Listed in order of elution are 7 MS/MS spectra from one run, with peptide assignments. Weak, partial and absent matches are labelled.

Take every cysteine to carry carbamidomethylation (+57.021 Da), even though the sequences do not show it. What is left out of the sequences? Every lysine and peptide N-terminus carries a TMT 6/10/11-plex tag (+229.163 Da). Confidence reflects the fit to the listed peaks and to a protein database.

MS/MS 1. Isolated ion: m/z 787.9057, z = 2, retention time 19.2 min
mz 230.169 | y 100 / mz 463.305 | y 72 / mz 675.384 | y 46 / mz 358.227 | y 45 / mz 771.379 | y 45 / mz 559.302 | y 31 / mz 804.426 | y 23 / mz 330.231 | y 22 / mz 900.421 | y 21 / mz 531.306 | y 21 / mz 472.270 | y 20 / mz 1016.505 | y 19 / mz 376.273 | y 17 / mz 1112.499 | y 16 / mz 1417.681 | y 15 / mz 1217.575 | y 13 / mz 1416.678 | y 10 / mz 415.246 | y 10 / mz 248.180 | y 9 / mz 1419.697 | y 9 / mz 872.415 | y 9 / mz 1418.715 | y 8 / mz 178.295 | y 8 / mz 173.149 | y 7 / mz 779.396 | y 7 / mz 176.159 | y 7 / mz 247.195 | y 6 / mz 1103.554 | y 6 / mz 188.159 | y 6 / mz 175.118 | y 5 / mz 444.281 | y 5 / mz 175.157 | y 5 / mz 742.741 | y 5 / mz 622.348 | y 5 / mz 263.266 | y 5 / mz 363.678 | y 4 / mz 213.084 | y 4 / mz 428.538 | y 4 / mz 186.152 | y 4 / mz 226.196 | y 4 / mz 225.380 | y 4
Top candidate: QGGSPDEPDSK (very high, 99%)
Peaks accounted for:
mz 230.169 | y 100 | ion whole tag / mz 463.305 | y 72 | ion y2 / mz 675.384 | y 46 | ion y4 / mz 358.227 | y 45 | ion b1 / mz 771.379 | y 45 | ion b6 / mz 559.302 | y 31 | ion b4 / mz 804.426 | y 23 | ion y5 / mz 330.231 | y 22 | ion a1 / mz 900.421 | y 21 | ion b7 / mz 531.306 | y 21 | ion a4 / mz 472.270 | y 20 | ion b3 / mz 1016.505 | y 19 | ion y7 / mz 376.273 | y 17 | ion y1 / mz 1112.499 | y 16 | ion b9 / mz 1417.681 | y 15 | ion ? / mz 1217.575 | y 13 | ion y10 / mz 1416.678 | y 10 | ion ? / mz 415.246 | y 10 | ion b2 / mz 248.180 | y 9 | ion ? / mz 1419.697 | y 9 | ion ? / mz 872.415 | y 9 | ion ? / mz 1418.715 | y 8 | ion ? / mz 178.295 | y 8 | ion ? / mz 173.149 | y 7 | ion ? / mz 779.396 | y 7 | ion p-NH3^2 / mz 176.159 | y 7 | ion ? / mz 247.195 | y 6 | ion ? / mz 1103.554 | y 6 | ion ? / mz 188.159 | y 6 | ion ? / mz 175.118 | y 5 | ion ? / mz 444.281 | y 5 | ion ? / mz 175.157 | y 5 | ion ? / mz 742.741 | y 5 | ion ? / mz 622.348 | y 5 | ion ? / mz 263.266 | y 5 | ion ? / mz 363.678 | y 4 | ion ? / mz 213.084 | y 4 | ion internal PD / mz 428.538 | y 4 | ion ? / mz 186.152 | y 4 | ion ? / mz 226.196 | y 4 | ion ? / mz 225.380 | y 4 | ion ?

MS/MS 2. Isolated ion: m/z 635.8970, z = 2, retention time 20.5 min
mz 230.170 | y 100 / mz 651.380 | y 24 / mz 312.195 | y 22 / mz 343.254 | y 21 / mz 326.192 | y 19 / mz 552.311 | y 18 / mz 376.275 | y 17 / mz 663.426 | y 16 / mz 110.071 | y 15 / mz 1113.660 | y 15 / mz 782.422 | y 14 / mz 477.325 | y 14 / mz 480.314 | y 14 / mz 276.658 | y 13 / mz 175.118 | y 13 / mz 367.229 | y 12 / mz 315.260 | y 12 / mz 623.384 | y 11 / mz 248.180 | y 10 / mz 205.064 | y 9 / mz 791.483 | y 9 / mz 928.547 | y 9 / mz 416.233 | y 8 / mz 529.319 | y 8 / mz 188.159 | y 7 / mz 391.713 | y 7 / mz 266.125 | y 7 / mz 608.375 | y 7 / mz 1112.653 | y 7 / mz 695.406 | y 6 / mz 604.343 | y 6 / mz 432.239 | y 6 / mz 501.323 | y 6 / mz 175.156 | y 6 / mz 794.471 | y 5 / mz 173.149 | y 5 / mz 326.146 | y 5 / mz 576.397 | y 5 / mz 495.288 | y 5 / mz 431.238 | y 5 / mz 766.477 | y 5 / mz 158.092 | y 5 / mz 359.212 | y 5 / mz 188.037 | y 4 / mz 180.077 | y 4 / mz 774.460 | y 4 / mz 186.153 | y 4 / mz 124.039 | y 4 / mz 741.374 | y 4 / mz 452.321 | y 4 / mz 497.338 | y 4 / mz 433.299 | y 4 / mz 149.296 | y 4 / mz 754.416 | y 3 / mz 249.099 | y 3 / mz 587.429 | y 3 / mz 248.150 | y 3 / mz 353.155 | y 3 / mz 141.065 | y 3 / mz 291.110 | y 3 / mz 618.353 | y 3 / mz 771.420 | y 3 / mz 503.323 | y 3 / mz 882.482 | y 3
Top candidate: LHQSVTK (very high, 99%)
Peaks accounted for:
mz 230.170 | y 100 | ion whole tag / mz 651.380 | y 24 | ion ? / mz 312.195 | y 22 | ion ? / mz 343.254 | y 21 | ion b1 / mz 326.192 | y 19 | ion ? / mz 552.311 | y 18 | ion ? / mz 376.275 | y 17 | ion y1 / mz 663.426 | y 16 | ion y4 / mz 110.071 | y 15 | ion immonium H / mz 1113.660 | y 15 | ion ? / mz 782.422 | y 14 | ion ? / mz 477.325 | y 14 | ion y2 / mz 480.314 | y 14 | ion b2 / mz 276.658 | y 13 | ion ? / mz 175.118 | y 13 | ion ? / mz 367.229 | y 12 | ion ? / mz 315.260 | y 12 | ion a1 / mz 623.384 | y 11 | ion ? / mz 248.180 | y 10 | ion ? / mz 205.064 | y 9 | ion ? / mz 791.483 | y 9 | ion y5 / mz 928.547 | y 9 | ion y6 / mz 416.233 | y 8 | ion ? / mz 529.319 | y 8 | ion ? / mz 188.159 | y 7 | ion ? / mz 391.713 | y 7 | ion ? / mz 266.125 | y 7 | ion ? / mz 608.375 | y 7 | ion b3 / mz 1112.653 | y 7 | ion ? / mz 695.406 | y 6 | ion b4 / mz 604.343 | y 6 | ion ? / mz 432.239 | y 6 | ion ? / mz 501.323 | y 6 | ion ? / mz 175.156 | y 6 | ion ? / mz 794.471 | y 5 | ion b5 / mz 173.149 | y 5 | ion ? / mz 326.146 | y 5 | ion ? / mz 576.397 | y 5 | ion y3 / mz 495.288 | y 5 | ion ? / mz 431.238 | y 5 | ion ? / mz 766.477 | y 5 | ion a5 / mz 158.092 | y 5 | ion ? / mz 359.212 | y 5 | ion ? / mz 188.037 | y 4 | ion ? / mz 180.077 | y 4 | ion ? / mz 774.460 | y 4 | ion y5-NH3 / mz 186.153 | y 4 | ion ? / mz 124.039 | y 4 | ion ? / mz 741.374 | y 4 | ion ? / mz 452.321 | y 4 | ion a2 / mz 497.338 | y 4 | ion ? / mz 433.299 | y 4 | ion ? / mz 149.296 | y 4 | ion ? / mz 754.416 | y 3 | ion ? / mz 249.099 | y 3 | ion ? / mz 587.429 | y 3 | ion ? / mz 248.150 | y 3 | ion ? / mz 353.155 | y 3 | ion internal HQS / mz 141.065 | y 3 | ion ? / mz 291.110 | y 3 | ion ? / mz 618.353 | y 3 | ion ? / mz 771.420 | y 3 | ion ? / mz 503.323 | y 3 | ion ? / mz 882.482 | y 3 | ion ?

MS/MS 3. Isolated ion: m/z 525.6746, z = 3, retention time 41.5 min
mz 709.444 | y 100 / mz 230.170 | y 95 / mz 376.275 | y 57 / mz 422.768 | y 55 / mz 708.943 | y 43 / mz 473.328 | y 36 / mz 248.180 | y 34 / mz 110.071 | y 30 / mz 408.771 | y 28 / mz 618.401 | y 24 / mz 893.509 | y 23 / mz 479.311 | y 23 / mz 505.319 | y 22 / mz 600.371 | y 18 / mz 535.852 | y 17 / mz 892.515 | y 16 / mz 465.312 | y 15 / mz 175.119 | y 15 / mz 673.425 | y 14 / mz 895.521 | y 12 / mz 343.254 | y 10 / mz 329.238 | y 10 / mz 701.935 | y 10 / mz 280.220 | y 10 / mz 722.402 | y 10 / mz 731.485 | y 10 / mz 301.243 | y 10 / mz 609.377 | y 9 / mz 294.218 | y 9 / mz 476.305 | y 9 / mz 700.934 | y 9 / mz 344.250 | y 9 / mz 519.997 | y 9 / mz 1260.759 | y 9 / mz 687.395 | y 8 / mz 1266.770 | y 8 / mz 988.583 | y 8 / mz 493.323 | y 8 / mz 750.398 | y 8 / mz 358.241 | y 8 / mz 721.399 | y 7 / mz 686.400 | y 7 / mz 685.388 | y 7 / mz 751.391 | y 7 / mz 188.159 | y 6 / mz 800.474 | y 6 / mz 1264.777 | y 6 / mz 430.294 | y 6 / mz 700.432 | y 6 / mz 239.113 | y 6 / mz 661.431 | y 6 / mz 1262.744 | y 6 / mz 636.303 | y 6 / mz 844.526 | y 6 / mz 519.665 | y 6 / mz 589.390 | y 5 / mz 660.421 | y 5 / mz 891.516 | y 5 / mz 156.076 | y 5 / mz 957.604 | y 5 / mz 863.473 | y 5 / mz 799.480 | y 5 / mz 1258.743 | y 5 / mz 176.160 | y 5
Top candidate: KQEILEK (moderate, 65%); alternatively KQELLEK (very low, 35%)
Mass alone cannot separate the I and L versions.
Peaks accounted for (first sequence):
mz 709.444 | y 100 | ion ? / mz 230.170 | y 95 | ion whole tag / mz 376.275 | y 57 | ion y1 / mz 422.768 | y 55 | ion b3^2 / mz 708.943 | y 43 | ion ? / mz 473.328 | y 36 | ion ? / mz 248.180 | y 34 | ion ? / mz 110.071 | y 30 | ion ? / mz 408.771 | y 28 | ion ? / mz 618.401 | y 24 | ion y3 / mz 893.509 | y 23 | ion ? / mz 479.311 | y 23 | ion b4^2 / mz 505.319 | y 22 | ion y2 / mz 600.371 | y 18 | ion b6^2 / mz 535.852 | y 17 | ion b5^2 / mz 892.515 | y 16 | ion ? / mz 465.312 | y 15 | ion ? / mz 175.119 | y 15 | ion ? / mz 673.425 | y 14 | ion ? / mz 895.521 | y 12 | ion ? / mz 343.254 | y 10 | ion ? / mz 329.238 | y 10 | ion ? / mz 701.935 | y 10 | ion ? / mz 280.220 | y 10 | ion ? / mz 722.402 | y 10 | ion ? / mz 731.485 | y 10 | ion y4 / mz 301.243 | y 10 | ion ? / mz 609.377 | y 9 | ion ? / mz 294.218 | y 9 | ion b1^2 / mz 476.305 | y 9 | ion ? / mz 700.934 | y 9 | ion ? / mz 344.250 | y 9 | ion ? / mz 519.997 | y 9 | ion p-NH3^3 / mz 1260.759 | y 9 | ion ? / mz 687.395 | y 8 | ion ? / mz 1266.770 | y 8 | ion ? / mz 988.583 | y 8 | ion y6 / mz 493.323 | y 8 | ion ? / mz 750.398 | y 8 | ion ? / mz 358.241 | y 8 | ion b2^2 / mz 721.399 | y 7 | ion ? / mz 686.400 | y 7 | ion ? / mz 685.388 | y 7 | ion ? / mz 751.391 | y 7 | ion ? / mz 188.159 | y 6 | ion ? / mz 800.474 | y 6 | ion ? / mz 1264.777 | y 6 | ion ? / mz 430.294 | y 6 | ion ? / mz 700.432 | y 6 | ion ? / mz 239.113 | y 6 | ion ? / mz 661.431 | y 6 | ion ? / mz 1262.744 | y 6 | ion ? / mz 636.303 | y 6 | ion ? / mz 844.526 | y 6 | ion b3 / mz 519.665 | y 6 | ion p-H2O^3 / mz 589.390 | y 5 | ion ? / mz 660.421 | y 5 | ion ? / mz 891.516 | y 5 | ion ? / mz 156.076 | y 5 | ion ? / mz 957.604 | y 5 | ion b4 / mz 863.473 | y 5 | ion ? / mz 799.480 | y 5 | ion ? / mz 1258.743 | y 5 | ion ? / mz 176.160 | y 5 | ion ?

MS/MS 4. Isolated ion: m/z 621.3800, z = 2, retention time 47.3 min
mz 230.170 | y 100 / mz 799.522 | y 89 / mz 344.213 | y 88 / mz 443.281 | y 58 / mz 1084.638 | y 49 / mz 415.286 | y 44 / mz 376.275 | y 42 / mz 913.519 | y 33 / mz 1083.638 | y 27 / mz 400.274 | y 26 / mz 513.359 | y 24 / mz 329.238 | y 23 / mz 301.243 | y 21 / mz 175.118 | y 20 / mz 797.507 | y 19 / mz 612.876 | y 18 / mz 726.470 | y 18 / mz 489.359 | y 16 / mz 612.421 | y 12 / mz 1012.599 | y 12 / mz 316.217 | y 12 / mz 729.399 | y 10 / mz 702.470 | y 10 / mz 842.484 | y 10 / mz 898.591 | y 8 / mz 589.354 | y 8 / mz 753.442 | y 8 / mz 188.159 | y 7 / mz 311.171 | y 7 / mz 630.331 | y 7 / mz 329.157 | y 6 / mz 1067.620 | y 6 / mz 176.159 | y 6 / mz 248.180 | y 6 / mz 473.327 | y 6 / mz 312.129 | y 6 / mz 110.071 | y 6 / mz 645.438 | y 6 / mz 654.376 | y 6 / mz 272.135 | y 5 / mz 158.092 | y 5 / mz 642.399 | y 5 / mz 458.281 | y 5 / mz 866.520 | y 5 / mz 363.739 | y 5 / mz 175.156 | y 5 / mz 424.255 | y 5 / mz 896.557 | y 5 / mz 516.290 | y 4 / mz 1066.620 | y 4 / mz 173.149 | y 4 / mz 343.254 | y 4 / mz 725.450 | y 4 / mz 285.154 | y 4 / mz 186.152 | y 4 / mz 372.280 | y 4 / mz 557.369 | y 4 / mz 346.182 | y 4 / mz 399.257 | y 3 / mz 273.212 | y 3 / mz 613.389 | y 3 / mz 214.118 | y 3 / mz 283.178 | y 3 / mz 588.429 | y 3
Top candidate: VAIVNAVGNR (very high, 99%)
Peaks accounted for:
mz 230.170 | y 100 | ion whole tag / mz 799.522 | y 89 | ion ? / mz 344.213 | y 88 | ion ? / mz 443.281 | y 58 | ion ? / mz 1084.638 | y 49 | ion ? / mz 415.286 | y 44 | ion ? / mz 376.275 | y 42 | ion ? / mz 913.519 | y 33 | ion y9 / mz 1083.638 | y 27 | ion ? / mz 400.274 | y 26 | ion b2 / mz 513.359 | y 24 | ion b3 / mz 329.238 | y 23 | ion b1 / mz 301.243 | y 21 | ion a1 / mz 175.118 | y 20 | ion y1 / mz 797.507 | y 19 | ion b6 / mz 612.876 | y 18 | ion ? / mz 726.470 | y 18 | ion b5 / mz 489.359 | y 16 | ion ? / mz 612.421 | y 12 | ion b4 / mz 1012.599 | y 12 | ion ? / mz 316.217 | y 12 | ion ? / mz 729.399 | y 10 | ion y7 / mz 702.470 | y 10 | ion ? / mz 842.484 | y 10 | ion y8 / mz 898.591 | y 8 | ion ? / mz 589.354 | y 8 | ion ? / mz 753.442 | y 8 | ion ? / mz 188.159 | y 7 | ion ? / mz 311.171 | y 7 | ion ? / mz 630.331 | y 7 | ion y6 / mz 329.157 | y 6 | ion y3-NH3 / mz 1067.620 | y 6 | ion ? / mz 176.159 | y 6 | ion ? / mz 248.180 | y 6 | ion ? / mz 473.327 | y 6 | ion ? / mz 312.129 | y 6 | ion ? / mz 110.071 | y 6 | ion ? / mz 645.438 | y 6 | ion ? / mz 654.376 | y 6 | ion ? / mz 272.135 | y 5 | ion y2-NH3 / mz 158.092 | y 5 | ion y1-NH3 / mz 642.399 | y 5 | ion ? / mz 458.281 | y 5 | ion ? / mz 866.520 | y 5 | ion ? / mz 363.739 | y 5 | ion ? / mz 175.156 | y 5 | ion ? / mz 424.255 | y 5 | ion ? / mz 896.557 | y 5 | ion ? / mz 516.290 | y 4 | ion y5 / mz 1066.620 | y 4 | ion ? / mz 173.149 | y 4 | ion ? / mz 343.254 | y 4 | ion ? / mz 725.450 | y 4 | ion ? / mz 285.154 | y 4 | ion internal VNA / mz 186.152 | y 4 | ion ? / mz 372.280 | y 4 | ion a2 / mz 557.369 | y 4 | ion ? / mz 346.182 | y 4 | ion y3 / mz 399.257 | y 3 | ion ? / mz 273.212 | y 3 | ion ? / mz 613.389 | y 3 | ion ? / mz 214.118 | y 3 | ion ? / mz 283.178 | y 3 | ion ? / mz 588.429 | y 3 | ion ?

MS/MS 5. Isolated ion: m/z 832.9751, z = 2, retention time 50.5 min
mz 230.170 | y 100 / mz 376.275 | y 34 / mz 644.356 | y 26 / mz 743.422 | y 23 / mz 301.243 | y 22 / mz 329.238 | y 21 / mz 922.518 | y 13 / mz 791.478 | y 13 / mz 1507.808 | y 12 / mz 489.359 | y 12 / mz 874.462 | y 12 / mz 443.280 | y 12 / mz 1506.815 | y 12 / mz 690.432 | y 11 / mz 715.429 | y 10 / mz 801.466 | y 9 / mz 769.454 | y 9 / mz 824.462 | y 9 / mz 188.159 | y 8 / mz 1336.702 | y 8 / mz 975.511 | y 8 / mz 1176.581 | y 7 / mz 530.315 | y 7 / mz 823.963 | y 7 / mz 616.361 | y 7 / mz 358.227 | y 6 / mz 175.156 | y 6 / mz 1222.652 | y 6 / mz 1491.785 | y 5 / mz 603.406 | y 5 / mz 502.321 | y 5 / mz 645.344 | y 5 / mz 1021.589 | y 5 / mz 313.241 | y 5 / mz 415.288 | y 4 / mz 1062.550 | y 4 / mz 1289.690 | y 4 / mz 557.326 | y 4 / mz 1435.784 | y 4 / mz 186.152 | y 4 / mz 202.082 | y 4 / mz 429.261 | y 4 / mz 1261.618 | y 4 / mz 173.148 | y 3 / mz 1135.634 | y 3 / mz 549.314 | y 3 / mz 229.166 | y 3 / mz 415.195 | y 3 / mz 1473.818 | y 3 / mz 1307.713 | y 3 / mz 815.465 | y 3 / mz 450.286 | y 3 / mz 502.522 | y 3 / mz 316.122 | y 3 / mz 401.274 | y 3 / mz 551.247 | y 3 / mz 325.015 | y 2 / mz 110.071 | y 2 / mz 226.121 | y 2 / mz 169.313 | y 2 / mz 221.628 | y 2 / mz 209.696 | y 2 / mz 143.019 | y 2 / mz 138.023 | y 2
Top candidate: VNSNVMTSNLK (very high, 99%)
Peaks accounted for:
mz 230.170 | y 100 | ion whole tag / mz 376.275 | y 34 | ion y1 / mz 644.356 | y 26 | ion b4 / mz 743.422 | y 23 | ion b5 / mz 301.243 | y 22 | ion a1 / mz 329.238 | y 21 | ion b1 / mz 922.518 | y 13 | ion y6 / mz 791.478 | y 13 | ion y5 / mz 1507.808 | y 12 | ion ? / mz 489.359 | y 12 | ion y2 / mz 874.462 | y 12 | ion b6 / mz 443.280 | y 12 | ion b2 / mz 1506.815 | y 12 | ion ? / mz 690.432 | y 11 | ion y4 / mz 715.429 | y 10 | ion a5 / mz 801.466 | y 9 | ion ? / mz 769.454 | y 9 | ion ? / mz 824.462 | y 9 | ion p-NH3^2 / mz 188.159 | y 8 | ion ? / mz 1336.702 | y 8 | ion y10 / mz 975.511 | y 8 | ion b7 / mz 1176.581 | y 7 | ion b9 / mz 530.315 | y 7 | ion b3 / mz 823.963 | y 7 | ion p-H2O^2 / mz 616.361 | y 7 | ion a4 / mz 358.227 | y 6 | ion ? / mz 175.156 | y 6 | ion ? / mz 1222.652 | y 6 | ion y9 / mz 1491.785 | y 5 | ion ? / mz 603.406 | y 5 | ion y3 / mz 502.321 | y 5 | ion a3 / mz 645.344 | y 5 | ion ? / mz 1021.589 | y 5 | ion y7 / mz 313.241 | y 5 | ion ? / mz 415.288 | y 4 | ion a2 / mz 1062.550 | y 4 | ion b8 / mz 1289.690 | y 4 | ion ? / mz 557.326 | y 4 | ion ? / mz 1435.784 | y 4 | ion ? / mz 186.152 | y 4 | ion ? / mz 202.082 | y 4 | ion internal NS / mz 429.261 | y 4 | ion ? / mz 1261.618 | y 4 | ion ? / mz 173.148 | y 3 | ion ? / mz 1135.634 | y 3 | ion y8 / mz 549.314 | y 3 | ion ? / mz 229.166 | y 3 | ion ? / mz 415.195 | y 3 | ion internal NSNV / mz 1473.818 | y 3 | ion ? / mz 1307.713 | y 3 | ion ? / mz 815.465 | y 3 | ion ? / mz 450.286 | y 3 | ion ? / mz 502.522 | y 3 | ion ? / mz 316.122 | y 3 | ion internal NSN / mz 401.274 | y 3 | ion ? / mz 551.247 | y 3 | ion ? / mz 325.015 | y 2 | ion ? / mz 110.071 | y 2 | ion ? / mz 226.121 | y 2 | ion ? / mz 169.313 | y 2 | ion ? / mz 221.628 | y 2 | ion ? / mz 209.696 | y 2 | ion ? / mz 143.019 | y 2 | ion ? / mz 138.023 | y 2 | ion ?

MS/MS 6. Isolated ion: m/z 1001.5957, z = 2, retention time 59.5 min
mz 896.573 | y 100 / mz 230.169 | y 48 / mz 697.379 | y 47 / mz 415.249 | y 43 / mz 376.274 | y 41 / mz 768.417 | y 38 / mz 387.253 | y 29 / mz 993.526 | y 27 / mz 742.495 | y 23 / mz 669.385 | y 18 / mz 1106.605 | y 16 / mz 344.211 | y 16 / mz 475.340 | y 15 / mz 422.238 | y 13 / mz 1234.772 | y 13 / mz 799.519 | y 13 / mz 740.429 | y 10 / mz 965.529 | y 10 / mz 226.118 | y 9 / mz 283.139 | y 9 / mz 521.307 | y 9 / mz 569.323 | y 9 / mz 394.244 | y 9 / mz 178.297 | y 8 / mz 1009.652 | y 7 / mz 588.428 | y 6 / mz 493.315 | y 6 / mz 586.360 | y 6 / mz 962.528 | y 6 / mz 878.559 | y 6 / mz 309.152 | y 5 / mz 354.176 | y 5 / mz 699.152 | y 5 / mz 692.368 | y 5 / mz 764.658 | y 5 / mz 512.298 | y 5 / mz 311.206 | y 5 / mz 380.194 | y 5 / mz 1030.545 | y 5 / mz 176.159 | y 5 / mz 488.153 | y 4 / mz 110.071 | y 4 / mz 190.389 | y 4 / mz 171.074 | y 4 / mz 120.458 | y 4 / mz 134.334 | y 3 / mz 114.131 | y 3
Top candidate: GGAPGQAPGALPGPGLVK (very high, 99%)
Peaks accounted for:
mz 896.573 | y 100 | ion y7 / mz 230.169 | y 48 | ion whole tag / mz 697.379 | y 47 | ion b6 / mz 415.249 | y 43 | ion b3 / mz 376.274 | y 41 | ion y1 / mz 768.417 | y 38 | ion b7 / mz 387.253 | y 29 | ion a3 / mz 993.526 | y 27 | ion b10 / mz 742.495 | y 23 | ion y5 / mz 669.385 | y 18 | ion a6 / mz 1106.605 | y 16 | ion b11 / mz 344.211 | y 16 | ion b2 / mz 475.340 | y 15 | ion y2 / mz 422.238 | y 13 | ion internal PGPGL / mz 1234.772 | y 13 | ion y11 / mz 799.519 | y 13 | ion y6 / mz 740.429 | y 10 | ion ? / mz 965.529 | y 10 | ion a10 / mz 226.118 | y 9 | ion internal GAP / mz 283.139 | y 9 | ion internal PGQ / mz 521.307 | y 9 | ion internal PGPGLV / mz 569.323 | y 9 | ion b5 / mz 394.244 | y 9 | ion ? / mz 178.297 | y 8 | ion ? / mz 1009.652 | y 7 | ion y8 / mz 588.428 | y 6 | ion y3 / mz 493.315 | y 6 | ion ? / mz 586.360 | y 6 | ion ? / mz 962.528 | y 6 | ion ? / mz 878.559 | y 6 | ion ? / mz 309.152 | y 5 | ion internal PGPG / mz 354.176 | y 5 | ion internal APGQ / mz 699.152 | y 5 | ion ? / mz 692.368 | y 5 | ion ? / mz 764.658 | y 5 | ion ? / mz 512.298 | y 5 | ion b4 / mz 311.206 | y 5 | ion ? / mz 380.194 | y 5 | ion ? / mz 1030.545 | y 5 | ion ? / mz 176.159 | y 5 | ion ? / mz 488.153 | y 4 | ion ? / mz 110.071 | y 4 | ion ? / mz 190.389 | y 4 | ion ? / mz 171.074 | y 4 | ion ? / mz 120.458 | y 4 | ion ? / mz 134.334 | y 3 | ion ? / mz 114.131 | y 3 | ion ?

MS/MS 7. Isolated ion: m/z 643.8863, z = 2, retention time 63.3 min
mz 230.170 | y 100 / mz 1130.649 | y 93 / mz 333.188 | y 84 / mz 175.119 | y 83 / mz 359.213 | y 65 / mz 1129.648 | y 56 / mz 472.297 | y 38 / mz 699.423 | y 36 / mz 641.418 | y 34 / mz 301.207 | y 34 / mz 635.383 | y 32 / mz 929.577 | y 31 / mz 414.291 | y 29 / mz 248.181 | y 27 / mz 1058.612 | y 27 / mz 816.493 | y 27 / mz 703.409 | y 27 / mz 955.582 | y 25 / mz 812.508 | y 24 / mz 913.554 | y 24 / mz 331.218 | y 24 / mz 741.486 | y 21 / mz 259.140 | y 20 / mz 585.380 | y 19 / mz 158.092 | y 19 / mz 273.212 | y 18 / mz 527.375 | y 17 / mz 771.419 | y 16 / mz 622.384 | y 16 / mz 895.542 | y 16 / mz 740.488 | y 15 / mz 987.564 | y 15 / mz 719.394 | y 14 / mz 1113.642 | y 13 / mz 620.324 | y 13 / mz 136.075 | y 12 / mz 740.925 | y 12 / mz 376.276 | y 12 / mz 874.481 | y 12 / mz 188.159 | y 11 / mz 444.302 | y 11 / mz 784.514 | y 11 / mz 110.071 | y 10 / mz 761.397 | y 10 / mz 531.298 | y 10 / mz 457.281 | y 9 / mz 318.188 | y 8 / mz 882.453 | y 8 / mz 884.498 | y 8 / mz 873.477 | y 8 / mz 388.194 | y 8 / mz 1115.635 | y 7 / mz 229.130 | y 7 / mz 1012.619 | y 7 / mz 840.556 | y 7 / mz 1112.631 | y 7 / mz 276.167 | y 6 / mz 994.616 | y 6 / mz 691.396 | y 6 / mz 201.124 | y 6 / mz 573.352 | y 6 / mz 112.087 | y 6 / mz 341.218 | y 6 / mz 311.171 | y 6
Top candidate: ALLNVVDSAR (very high, 99%)
Peaks accounted for:
mz 230.170 | y 100 | ion whole tag / mz 1130.649 | y 93 | ion ? / mz 333.188 | y 84 | ion y3 / mz 175.119 | y 83 | ion y1 / mz 359.213 | y 65 | ion ? / mz 1129.648 | y 56 | ion ? / mz 472.297 | y 38 | ion ? / mz 699.423 | y 36 | ion ? / mz 641.418 | y 34 | ion b4 / mz 301.207 | y 34 | ion b1 / mz 635.383 | y 32 | ion ? / mz 929.577 | y 31 | ion ? / mz 414.291 | y 29 | ion b2 / mz 248.181 | y 27 | ion ? / mz 1058.612 | y 27 | ion ? / mz 816.493 | y 27 | ion ? / mz 703.409 | y 27 | ion ? / mz 955.582 | y 25 | ion ? / mz 812.508 | y 24 | ion ? / mz 913.554 | y 24 | ion ? / mz 331.218 | y 24 | ion ? / mz 741.486 | y 21 | ion ? / mz 259.140 | y 20 | ion ? / mz 585.380 | y 19 | ion ? / mz 158.092 | y 19 | ion y1-NH3 / mz 273.212 | y 18 | ion a1 / mz 527.375 | y 17 | ion b3 / mz 771.419 | y 16 | ion ? / mz 622.384 | y 16 | ion ? / mz 895.542 | y 16 | ion ? / mz 740.488 | y 15 | ion b5 / mz 987.564 | y 15 | ion ? / mz 719.394 | y 14 | ion ? / mz 1113.642 | y 13 | ion ? / mz 620.324 | y 13 | ion ? / mz 136.075 | y 12 | ion ? / mz 740.925 | y 12 | ion ? / mz 376.276 | y 12 | ion ? / mz 874.481 | y 12 | ion ? / mz 188.159 | y 11 | ion ? / mz 444.302 | y 11 | ion ? / mz 784.514 | y 11 | ion ? / mz 110.071 | y 10 | ion ? / mz 761.397 | y 10 | ion ? / mz 531.298 | y 10 | ion ? / mz 457.281 | y 9 | ion ? / mz 318.188 | y 8 | ion ? / mz 882.453 | y 8 | ion ? / mz 884.498 | y 8 | ion ? / mz 873.477 | y 8 | ion y8 / mz 388.194 | y 8 | ion ? / mz 1115.635 | y 7 | ion ? / mz 229.130 | y 7 | ion y2-NH3 / mz 1012.619 | y 7 | ion ? / mz 840.556 | y 7 | ion ? / mz 1112.631 | y 7 | ion ? / mz 276.167 | y 6 | ion ? / mz 994.616 | y 6 | ion ? / mz 691.396 | y 6 | ion ? / mz 201.124 | y 6 | ion ? / mz 573.352 | y 6 | ion ? / mz 112.087 | y 6 | ion immonium R-NH3 / mz 341.218 | y 6 | ion internal LLN / mz 311.171 | y 6 | ion ?

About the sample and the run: Species listed for the study: Homo sapiens and Mus musculus. Conditions of this sample: method: TMT isobaric labelling, high pH reversed-phase fractionation, nanoLC-MS/MS DDA; fraction: fraction 3. Proteolytic enzyme: trypsin. The technique used to fragment the peptides was HCD.